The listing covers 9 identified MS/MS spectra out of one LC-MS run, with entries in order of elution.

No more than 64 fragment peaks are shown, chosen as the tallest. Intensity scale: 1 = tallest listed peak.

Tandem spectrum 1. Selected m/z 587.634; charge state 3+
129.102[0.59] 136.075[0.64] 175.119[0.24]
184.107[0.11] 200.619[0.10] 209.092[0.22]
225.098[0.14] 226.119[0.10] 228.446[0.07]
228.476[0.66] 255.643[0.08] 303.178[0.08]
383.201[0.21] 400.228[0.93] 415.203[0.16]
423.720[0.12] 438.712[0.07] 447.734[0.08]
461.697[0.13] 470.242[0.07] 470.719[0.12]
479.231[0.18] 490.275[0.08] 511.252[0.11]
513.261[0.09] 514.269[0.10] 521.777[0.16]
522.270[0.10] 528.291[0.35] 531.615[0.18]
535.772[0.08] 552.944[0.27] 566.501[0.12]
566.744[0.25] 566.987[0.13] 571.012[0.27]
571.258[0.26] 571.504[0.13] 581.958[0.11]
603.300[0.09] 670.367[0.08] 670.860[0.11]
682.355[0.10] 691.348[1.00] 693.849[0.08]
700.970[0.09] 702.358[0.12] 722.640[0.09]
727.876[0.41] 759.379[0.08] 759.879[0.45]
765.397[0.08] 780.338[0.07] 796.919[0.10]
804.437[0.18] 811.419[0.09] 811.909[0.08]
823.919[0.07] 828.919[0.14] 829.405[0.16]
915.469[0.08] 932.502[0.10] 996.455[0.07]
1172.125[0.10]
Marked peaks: {"y1 +R": 175.119, "y3 +GA": 303.178, "y4 +P": 400.228, "y4++": 200.619, "y5 +Q": 528.291, "y6 +Y": 691.348, "y7 +L": 804.437, "y8 +Q": 932.502, "y12++": 702.358, "y13++ +D": 759.879, "y14++ +K": 823.919, "b4": 514.269, "b6 +PA": 682.355, "b7 +M[Oxidation]": 829.405, "b7++": 415.203, "b8++ +Q": 479.231, "b9++ +L": 535.772, "y4-NH3": 383.201, "y5-NH3": 511.252, "y8-NH3": 915.469, "y12-CH4SO++": 670.367, "y12-NH3++": 693.849, "y13-CH4SO++": 727.876, "b2-NH3": 226.119, "b7-CH4SO": 765.397, "b8-NH3++": 470.719, "precursor-NH3+++": 581.958, "immonium Y": 136.075}
Top hit: NKDRPAM[Oxidation]QLYQPGAR
Reliability: 99%
Matched intensity: 54%
Bonds covered: 12 of 14
From protein: Regulator of nonsense transcripts 3B (UPF3B, Q9BZI7)
Order not shown by the fragments: P5-A6, G13-A14

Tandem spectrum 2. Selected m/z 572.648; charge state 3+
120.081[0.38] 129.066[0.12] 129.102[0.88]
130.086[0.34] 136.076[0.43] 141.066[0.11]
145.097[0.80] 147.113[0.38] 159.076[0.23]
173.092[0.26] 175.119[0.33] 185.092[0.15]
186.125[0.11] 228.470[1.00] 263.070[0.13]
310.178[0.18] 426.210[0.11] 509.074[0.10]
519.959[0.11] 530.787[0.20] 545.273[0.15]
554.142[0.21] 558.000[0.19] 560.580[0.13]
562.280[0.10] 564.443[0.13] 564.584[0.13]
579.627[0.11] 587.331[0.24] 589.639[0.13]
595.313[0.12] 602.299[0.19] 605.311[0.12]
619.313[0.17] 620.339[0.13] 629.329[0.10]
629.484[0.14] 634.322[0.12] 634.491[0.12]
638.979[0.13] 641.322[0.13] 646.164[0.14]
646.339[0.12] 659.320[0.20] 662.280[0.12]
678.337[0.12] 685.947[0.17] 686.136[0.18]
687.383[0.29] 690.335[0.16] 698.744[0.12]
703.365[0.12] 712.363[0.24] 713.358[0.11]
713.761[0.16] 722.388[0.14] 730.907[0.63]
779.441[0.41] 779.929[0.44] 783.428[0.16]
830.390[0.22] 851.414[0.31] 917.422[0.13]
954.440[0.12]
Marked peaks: {"y1 +R": 175.119, "y9++": 530.787, "y10++ +L": 587.331, "y12++ +SL": 687.383, "y13++ +S": 730.907, "y14++ +P": 779.441, "y14+++": 519.959, "b2 +GT": 159.076, "y13-NH3++": 722.388, "b2-H2O": 141.066}
Top hit: GTPSSLLVSTAPHHRR
Reliability: 90%
Matched intensity: 19%
Bonds covered: 6 of 15
From protein: Myotubularin-related protein 5 (SBF1, O95248)
Order not shown by the fragments: G1-T2, S5-L6, V8-R15

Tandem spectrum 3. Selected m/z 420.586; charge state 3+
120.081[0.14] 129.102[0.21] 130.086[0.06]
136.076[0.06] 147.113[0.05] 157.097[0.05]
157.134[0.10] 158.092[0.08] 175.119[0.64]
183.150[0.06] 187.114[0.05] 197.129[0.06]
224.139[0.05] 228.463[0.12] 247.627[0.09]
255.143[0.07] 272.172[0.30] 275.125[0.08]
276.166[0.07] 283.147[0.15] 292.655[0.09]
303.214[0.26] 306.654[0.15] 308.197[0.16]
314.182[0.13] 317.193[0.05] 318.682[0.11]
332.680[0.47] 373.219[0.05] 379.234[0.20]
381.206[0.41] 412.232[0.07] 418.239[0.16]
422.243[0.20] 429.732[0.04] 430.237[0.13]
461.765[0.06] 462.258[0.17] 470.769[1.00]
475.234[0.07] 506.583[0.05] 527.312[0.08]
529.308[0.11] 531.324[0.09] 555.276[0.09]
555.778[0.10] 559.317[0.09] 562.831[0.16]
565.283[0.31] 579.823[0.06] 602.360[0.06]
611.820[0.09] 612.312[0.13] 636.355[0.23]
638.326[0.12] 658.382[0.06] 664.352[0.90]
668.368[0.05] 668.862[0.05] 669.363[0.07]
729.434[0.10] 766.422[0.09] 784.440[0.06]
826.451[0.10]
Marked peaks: {"y1 +R": 175.119, "y3 +AA": 317.193, "y4 +T": 418.239, "y5 +L": 531.324, "y6 +A": 602.360, "b5": 559.317, "b6 +V": 658.382, "b7 +A": 729.434, "y1-NH3": 158.092, "b2-H2O": 197.129}
Top hit: TLRSTVALTAAR
Reliability: 90%
Matched intensity: 14%
Bonds covered: 6 of 11
From protein: RNA cytidine acetyltransferase (NAT10, Q9H0A0)
Order not shown by the fragments: T1-T5

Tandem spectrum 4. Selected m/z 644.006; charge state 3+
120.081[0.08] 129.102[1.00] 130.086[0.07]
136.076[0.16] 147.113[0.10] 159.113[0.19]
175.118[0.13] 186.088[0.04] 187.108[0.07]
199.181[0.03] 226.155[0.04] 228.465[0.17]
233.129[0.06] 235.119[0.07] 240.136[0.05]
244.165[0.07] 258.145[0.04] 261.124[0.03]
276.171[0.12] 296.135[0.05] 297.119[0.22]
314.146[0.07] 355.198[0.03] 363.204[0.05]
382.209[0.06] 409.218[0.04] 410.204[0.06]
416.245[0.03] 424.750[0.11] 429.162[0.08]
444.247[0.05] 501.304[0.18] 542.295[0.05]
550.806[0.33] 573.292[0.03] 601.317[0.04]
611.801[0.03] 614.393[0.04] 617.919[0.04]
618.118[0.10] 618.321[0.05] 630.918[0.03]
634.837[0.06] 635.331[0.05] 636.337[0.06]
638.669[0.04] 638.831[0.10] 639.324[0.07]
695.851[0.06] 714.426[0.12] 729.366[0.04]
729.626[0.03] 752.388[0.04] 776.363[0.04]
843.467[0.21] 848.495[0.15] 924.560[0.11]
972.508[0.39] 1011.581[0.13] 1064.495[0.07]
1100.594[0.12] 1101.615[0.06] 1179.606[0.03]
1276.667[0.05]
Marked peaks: {"y1 +K": 147.113, "y4 +PKE": 501.304, "y5 +L": 614.393, "y7 +PH": 848.495, "y7++": 424.750, "y10 +SED": 1179.606, "y11 +P": 1276.667, "y11++": 638.831, "y12++ +N": 695.851, "y13++ +I": 752.388, "y16+++ +GQI": 601.317, "b2 +QG": 186.088, "b3 +Q": 314.146, "y1-H2O": 129.102, "y1-NH3": 130.086, "y2-H2O": 258.145, "y7-NH3++": 416.245, "b3-H2O": 296.135, "b3-NH3": 297.119, "b4-H2O": 409.218, "b4-NH3": 410.204, "b6-H2O": 636.337, "b10-H2O": 1064.495, "internal-PKE": 355.198, "internal-PSED": 429.162}
Top hit: QGQIINPSEDPHLPKEK
Reliability: 99%
Matched intensity: 43%
Bonds covered: 11 of 16
From protein: 2-oxoisovalerate dehydrogenase subunit alpha, mitochondrial (BCKDHA, P12694)
Order not shown by the fragments: S8-D10, P11-H12, P14-E16

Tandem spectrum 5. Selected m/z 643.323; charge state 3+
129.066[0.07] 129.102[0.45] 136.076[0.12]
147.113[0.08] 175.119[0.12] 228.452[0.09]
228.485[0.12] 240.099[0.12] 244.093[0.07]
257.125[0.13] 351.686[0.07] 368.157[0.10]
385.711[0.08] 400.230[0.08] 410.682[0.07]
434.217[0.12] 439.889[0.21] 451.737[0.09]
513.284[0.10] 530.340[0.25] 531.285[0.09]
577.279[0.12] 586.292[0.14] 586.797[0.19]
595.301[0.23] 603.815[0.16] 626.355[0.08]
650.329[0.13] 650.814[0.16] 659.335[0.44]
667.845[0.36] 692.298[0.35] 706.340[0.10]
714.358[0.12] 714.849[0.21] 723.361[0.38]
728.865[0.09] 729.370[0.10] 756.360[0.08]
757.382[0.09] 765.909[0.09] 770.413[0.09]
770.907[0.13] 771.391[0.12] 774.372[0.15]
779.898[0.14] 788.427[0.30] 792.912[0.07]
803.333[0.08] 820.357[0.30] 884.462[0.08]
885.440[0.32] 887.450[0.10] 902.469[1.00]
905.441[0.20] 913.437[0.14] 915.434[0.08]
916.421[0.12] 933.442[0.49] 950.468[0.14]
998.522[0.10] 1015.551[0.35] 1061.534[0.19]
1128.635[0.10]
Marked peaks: {"y1 +R": 175.119, "y5++": 351.686, "y9++": 586.797, "y11++ +HF": 728.865, "y12++ +Q": 792.912, "b6": 756.360, "y7-NH3": 913.437, "y11++ iso1": 729.370}
Top hit: LTEQHFIELDENRQR
Reliability: 90%
Matched intensity: 8%
Bonds covered: 5 of 14
From protein: Structural maintenance of chromosomes protein 5 (SMC5, Q8IY18)
Order not shown by the fragments: L1-E3, H5-F6, I7-D10, E11-Q14

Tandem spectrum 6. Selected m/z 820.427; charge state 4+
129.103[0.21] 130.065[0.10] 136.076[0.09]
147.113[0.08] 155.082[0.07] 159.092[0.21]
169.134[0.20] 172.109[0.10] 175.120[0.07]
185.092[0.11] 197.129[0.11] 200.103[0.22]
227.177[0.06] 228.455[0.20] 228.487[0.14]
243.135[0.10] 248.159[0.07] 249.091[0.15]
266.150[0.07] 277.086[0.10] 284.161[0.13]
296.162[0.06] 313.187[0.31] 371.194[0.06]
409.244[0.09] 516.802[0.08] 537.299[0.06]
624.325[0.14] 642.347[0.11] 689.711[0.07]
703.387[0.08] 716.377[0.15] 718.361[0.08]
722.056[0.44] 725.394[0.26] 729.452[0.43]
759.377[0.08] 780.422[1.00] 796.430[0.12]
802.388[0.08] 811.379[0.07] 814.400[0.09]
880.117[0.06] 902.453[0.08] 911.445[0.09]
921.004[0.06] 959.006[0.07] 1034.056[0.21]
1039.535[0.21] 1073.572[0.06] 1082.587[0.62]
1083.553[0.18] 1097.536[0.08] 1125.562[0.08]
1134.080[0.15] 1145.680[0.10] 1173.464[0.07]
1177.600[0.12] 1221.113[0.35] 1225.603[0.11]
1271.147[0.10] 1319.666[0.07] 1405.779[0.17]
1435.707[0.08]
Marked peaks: {"y1 +K": 147.113, "y2 +T": 248.159, "y7": 729.452, "y13": 1405.779, "y13++": 703.387, "y17++": 921.004, "y19++ +PE": 1034.056, "y19+++": 689.711, "y20++ +P": 1082.587, "y20+++": 722.056, "y21++ +C": 1134.080, "y22++ +S": 1177.600, "y23++ +S": 1221.113, "b2 +QA": 200.103, "b3 +I": 313.187, "b6 +LES": 642.347, "y1-H2O": 129.103, "y20-H2O++": 1073.572, "y21-NH3++": 1125.562, "b3-NH3": 296.162, "b4-NH3": 409.244, "b5-H2O": 537.299, "b11-H2O": 1097.536, "a2": 172.109, "internal-PG": 155.082, "internal-PV-CO": 169.134, "internal-SP": 185.092, "internal-PV": 197.129, "internal-IL": 227.177, "internal-LE": 243.135, "internal-SPV-H2O": 266.150, "internal-SPV": 284.161, "internal-SPVS": 371.194}
Top hit: QAILESPVSSCPPELANHPDAQHKPGTILTK
Reliability: 90%
Matched intensity: 54%
Bonds covered: 13 of 30
From protein: Probable ATP-dependent RNA helicase DDX23 (DDX23, Q9BUQ8)
Order not shown by the fragments: Q1-A2, L4-S6, P7-V8, P13-E14, L15-H18, P19-K24, P25-L29

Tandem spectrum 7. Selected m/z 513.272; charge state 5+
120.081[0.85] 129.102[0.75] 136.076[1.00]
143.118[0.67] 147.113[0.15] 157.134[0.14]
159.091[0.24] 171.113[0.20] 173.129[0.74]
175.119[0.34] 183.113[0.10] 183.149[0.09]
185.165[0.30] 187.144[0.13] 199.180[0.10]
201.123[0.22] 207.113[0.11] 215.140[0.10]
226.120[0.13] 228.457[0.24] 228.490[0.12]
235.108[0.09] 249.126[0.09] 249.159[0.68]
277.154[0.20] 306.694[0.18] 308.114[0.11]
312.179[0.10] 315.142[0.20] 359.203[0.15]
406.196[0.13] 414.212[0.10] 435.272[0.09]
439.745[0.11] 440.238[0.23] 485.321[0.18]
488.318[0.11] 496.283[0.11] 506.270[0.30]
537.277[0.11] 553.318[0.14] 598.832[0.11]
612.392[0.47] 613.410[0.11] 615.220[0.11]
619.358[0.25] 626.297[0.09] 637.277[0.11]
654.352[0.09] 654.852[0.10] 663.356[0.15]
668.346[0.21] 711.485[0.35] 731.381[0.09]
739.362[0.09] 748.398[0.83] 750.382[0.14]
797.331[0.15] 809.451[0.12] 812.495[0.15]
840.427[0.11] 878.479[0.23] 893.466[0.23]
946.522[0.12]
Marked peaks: {"y1 +R": 175.119, "y2 +H": 312.179, "y3 +Q": 440.238, "y4 +L": 553.318, "y5 +D": 668.346, "y7 +PL": 878.479, "y7++": 439.745, "y15++": 893.466, "y18+++ +YDK": 731.381, "b2 +AV": 171.113, "a2": 143.118, "immonium F": 120.081, "immonium Y": 136.076}
Top hit: AVTVYDKPASFFKETPLDLQHR
Reliability: 90%
Matched intensity: 30%
Bonds covered: 9 of 21
From protein: Chitobiosyldiphosphodolichol beta-mannosyltransferase (ALG1, Q9BT22)
Order not shown by the fragments: A1-V2, T3-V4, Y5-K7, P8-T15, P16-L17

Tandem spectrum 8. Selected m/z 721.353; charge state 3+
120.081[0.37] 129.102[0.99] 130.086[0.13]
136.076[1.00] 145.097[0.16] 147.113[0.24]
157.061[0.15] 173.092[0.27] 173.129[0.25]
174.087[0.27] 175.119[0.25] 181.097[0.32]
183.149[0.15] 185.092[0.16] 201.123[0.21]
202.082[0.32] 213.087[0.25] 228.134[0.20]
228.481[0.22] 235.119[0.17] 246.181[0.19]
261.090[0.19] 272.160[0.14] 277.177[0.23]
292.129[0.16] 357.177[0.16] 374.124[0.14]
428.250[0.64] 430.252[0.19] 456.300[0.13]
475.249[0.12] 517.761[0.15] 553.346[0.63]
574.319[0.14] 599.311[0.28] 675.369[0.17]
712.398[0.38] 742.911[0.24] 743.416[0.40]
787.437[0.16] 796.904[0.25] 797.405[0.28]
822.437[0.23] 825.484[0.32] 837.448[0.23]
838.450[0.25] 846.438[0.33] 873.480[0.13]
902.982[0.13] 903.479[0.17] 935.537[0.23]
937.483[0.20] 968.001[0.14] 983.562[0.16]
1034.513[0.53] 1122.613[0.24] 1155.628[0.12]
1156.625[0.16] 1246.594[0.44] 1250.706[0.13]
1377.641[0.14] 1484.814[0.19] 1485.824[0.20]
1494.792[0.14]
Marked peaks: {"y1 +K": 147.113, "y2 +V": 246.181, "y4 +ND": 475.249, "y5 +V": 574.319, "y6 +T": 675.369, "y7 +F": 822.437, "y9 +PD": 1034.513, "y9++": 517.761, "y11 +PD": 1246.594, "y12 +M": 1377.641, "b2 +NS": 202.082, "y1-H2O": 129.102, "y1-NH3": 130.086, "a2": 174.087, "internal-GLG": 228.134, "immonium F": 120.081}
Top hit: NSDGLGIKMPDPDFTVNDVK
Reliability: 99%
Matched intensity: 28%
Bonds covered: 10 of 19
From protein: Lysine-specific demethylase 2A (KDM2A, Q9Y2K7)
Order not shown by the fragments: N1-S2, D3-K8, P10-D11, P12-D13, N17-D18
Probably mixed in: TAICNLILGNPPSK (2+), giving b2 173.092, y4 428.250, y6 599.311, y7 712.398, y8 825.484

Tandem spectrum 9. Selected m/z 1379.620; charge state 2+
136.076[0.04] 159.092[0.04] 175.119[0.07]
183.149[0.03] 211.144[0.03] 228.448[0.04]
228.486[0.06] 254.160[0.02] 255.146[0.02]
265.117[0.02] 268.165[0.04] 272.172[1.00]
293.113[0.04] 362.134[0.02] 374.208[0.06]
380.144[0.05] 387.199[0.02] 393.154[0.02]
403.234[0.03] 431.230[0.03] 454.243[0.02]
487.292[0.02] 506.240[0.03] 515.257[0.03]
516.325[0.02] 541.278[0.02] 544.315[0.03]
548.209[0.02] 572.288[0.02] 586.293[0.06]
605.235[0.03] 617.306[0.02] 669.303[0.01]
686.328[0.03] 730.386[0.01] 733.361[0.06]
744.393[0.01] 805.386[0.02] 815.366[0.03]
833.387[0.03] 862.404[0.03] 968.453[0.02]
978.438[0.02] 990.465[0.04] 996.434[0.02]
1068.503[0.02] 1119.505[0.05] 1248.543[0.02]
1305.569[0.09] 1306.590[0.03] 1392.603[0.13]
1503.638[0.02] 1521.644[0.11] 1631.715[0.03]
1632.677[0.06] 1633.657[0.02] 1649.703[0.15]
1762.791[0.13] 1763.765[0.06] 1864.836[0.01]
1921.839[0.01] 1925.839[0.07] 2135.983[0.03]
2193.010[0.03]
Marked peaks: {"y1 +R": 175.119, "y2 +P": 272.172, "y3 +D": 387.199, "y4 +Q": 515.257, "y5 +A": 586.293, "y6 +F": 733.361, "y7 +E": 862.404, "y8 +Q": 990.465, "y9 +E": 1119.505, "y10 +E": 1248.543, "y11 +G": 1305.569, "y12 +S": 1392.603, "y13 +E": 1521.644, "y14 +Q": 1649.703, "y15 +I": 1762.791, "y16 +Y": 1925.839, "y18 +PL": 2135.983, "y18++": 1068.503, "y19 +G": 2193.010, "b2 +YE": 293.113, "b3 +S": 380.144, "b7": 833.387, "y2-H2O": 254.160, "y2-NH3": 255.146, "y13-H2O": 1503.638, "y14-NH3": 1632.677, "b3-H2O": 362.134, "b4-H2O": 548.209, "b5-H2O": 605.235, "b7-H2O": 815.366, "b8-H2O": 978.438, "a2": 265.117, "a7": 805.386, "internal-PL-CO": 183.149, "internal-PL": 211.144, "internal-GPL": 268.165, "internal-PLY": 374.208, "internal-GPLY": 431.230, "internal-WGPL": 454.243, "internal-PLYI": 487.292, "internal-PLYIQE": 744.393, "immonium Y": 136.076, "immonium W": 159.092}
Top hit: YESWGPLYIQESGEEQEFAQDPR
Reliability: 99%
Matched intensity: 84%
Bonds covered: 20 of 22
From protein: Zinc finger and SCAN domain-containing protein 21 (ZSCAN21, Q9Y5A6)
Order not shown by the fragments: Y1-E2, P6-L7

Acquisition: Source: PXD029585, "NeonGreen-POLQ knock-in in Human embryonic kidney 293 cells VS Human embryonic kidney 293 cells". Origin (species): Homo sapiens. Experimental condition: strain: HEK-293T; material: nuclear extract; extract: mNeonGreen-Trap immunoprecipitation. The protein sample was treated with trypsin for digestion. Mass spectrometer: Orbitrap Exploris 480. Fragmentation method: HCD.